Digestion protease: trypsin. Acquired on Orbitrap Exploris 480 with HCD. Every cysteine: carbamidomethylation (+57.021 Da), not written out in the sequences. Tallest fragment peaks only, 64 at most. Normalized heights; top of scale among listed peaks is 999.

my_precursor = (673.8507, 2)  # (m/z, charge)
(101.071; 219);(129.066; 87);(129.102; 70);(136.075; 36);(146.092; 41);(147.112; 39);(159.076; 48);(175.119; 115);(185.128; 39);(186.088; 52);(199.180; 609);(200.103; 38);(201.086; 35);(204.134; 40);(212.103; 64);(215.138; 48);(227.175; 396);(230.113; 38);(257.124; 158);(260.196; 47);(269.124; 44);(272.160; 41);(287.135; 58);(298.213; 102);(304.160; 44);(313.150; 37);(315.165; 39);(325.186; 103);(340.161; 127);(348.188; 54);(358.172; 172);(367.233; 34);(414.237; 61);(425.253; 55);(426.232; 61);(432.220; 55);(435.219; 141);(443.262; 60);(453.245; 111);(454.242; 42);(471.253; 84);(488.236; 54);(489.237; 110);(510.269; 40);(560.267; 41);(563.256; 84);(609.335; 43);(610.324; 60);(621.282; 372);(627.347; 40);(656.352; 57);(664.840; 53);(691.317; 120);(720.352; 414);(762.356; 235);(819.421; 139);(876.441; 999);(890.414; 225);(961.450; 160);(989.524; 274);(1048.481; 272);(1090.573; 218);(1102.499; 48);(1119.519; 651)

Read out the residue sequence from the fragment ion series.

The precursor sits at m/z 673.8507 with charge 2+, so the neutral mass is 1345.687 Da.

y series (read from the C-terminus; start 19.018, water plus a proton):
y1 147.112: +128.094 = K
y2 204.134: +57.022 = G
y4 348.188: +144.054 = possibly G + S (order not shown)
y5 435.219: +87.031 = S
y? 621.282: +186.063 = possibly W, or A + D, or E + G (order not shown)
y? 720.352: +99.070 = V
y? 819.421: +99.069 = V
y? 876.441: +57.020 = G
y? 989.524: +113.083 = L/I
y? 1090.573: +101.049 = T
Delta mass, final y ion to intact peptide (MH+): 256.12 = a gap consistent with Q + Q

The b-ion series, read from the N-terminus, with a start of 1.007 (one proton):
b? 129.066: +128.059 = possibly Q, or A + G (order not shown)
b? 257.124: +128.058 = Q
b? 358.172: +101.048 = T
b? 471.253: +113.081 = L/I
b? 627.347: +156.094 = possibly R, or G + V (order not shown)

From these steps alone: {128.059}QTLGVV{186.063}S{144.054}GK. L is written for L/I.

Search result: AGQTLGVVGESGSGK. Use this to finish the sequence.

AG weighs 128.059, for the gap of 128.059.
GE weighs 186.064, for the gap of 186.063.
GS weighs 144.053, for the gap of 144.054.
Peptide mass: 1345.684 Da (calculated).

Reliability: 99%
Peak annotations: y1 147.112 | y2 204.134 | y4 348.188 | y5 435.219 | y7 621.282 | y8 720.352 | y9 819.421 | y10 876.441 | y11 989.524 | y12 1090.573 | b2 129.066 | b3 257.124 | b4 358.172 | b5 471.253 | b7 627.347 | y1-H2O 129.102 | b4-H2O 340.161 | b5-H2O 453.245 | b6-H2O 510.269 | b7-H2O 609.335 | b7-NH3 610.324 | a2 101.071 | a5 443.262 | parent-H2O 2+ 664.840 | internal GQ 186.088 | internal QT-H2O 212.103 | internal TL 215.138 | internal QT 230.113 | internal GQT-H2O 269.124 | internal TLG 272.160 | internal GQT 287.135
Likely interfering peptide: IIASAQAQMQER (2+), giving y1 175.119 | b2 227.175 | b3 298.213 | y2 304.160 | y3 432.220 | y4 563.256 | y5 691.317 | y6 762.356 | y7 890.414 | y8 961.450 | y9 1048.481 | y10 1119.519